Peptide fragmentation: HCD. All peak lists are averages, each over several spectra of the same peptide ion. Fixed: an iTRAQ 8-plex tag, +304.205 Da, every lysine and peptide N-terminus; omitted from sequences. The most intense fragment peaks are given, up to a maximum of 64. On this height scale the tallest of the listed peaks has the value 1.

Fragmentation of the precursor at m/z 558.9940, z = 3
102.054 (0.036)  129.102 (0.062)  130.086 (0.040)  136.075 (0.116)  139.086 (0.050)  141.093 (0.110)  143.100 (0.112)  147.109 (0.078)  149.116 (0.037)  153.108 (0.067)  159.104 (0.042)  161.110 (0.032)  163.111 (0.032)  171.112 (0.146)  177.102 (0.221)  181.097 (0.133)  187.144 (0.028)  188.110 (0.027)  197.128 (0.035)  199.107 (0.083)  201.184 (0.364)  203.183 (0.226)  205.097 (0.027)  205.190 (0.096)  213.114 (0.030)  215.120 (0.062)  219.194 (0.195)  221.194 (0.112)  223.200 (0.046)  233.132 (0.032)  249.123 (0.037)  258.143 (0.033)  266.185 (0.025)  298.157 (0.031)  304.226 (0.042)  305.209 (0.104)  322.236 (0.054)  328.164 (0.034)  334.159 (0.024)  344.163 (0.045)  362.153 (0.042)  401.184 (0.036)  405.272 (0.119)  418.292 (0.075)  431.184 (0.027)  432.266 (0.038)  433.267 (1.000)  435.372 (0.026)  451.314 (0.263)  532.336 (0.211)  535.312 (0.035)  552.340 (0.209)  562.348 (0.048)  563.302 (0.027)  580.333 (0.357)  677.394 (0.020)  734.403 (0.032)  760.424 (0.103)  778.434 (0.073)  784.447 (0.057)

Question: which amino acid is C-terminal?
K (lysine).

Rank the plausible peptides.
QFPTIGFEK
Match probability: 99%
Next best: n/a

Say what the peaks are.
102.054: Imm-E
305.209: intact tag
405.272: a1
433.267: b1
451.314: y1
552.340: a2
562.348: y2-H2O
563.302: b2-NH3
580.333: b2
677.394: b3
760.424: b4-H2O
778.434: b4
784.447: y4

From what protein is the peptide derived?
Serine hydroxymethyltransferase 1, mitochondrial (SHM1, Q9SZJ5), residues 502 to 510 (not unique: other genes encoding it, 1).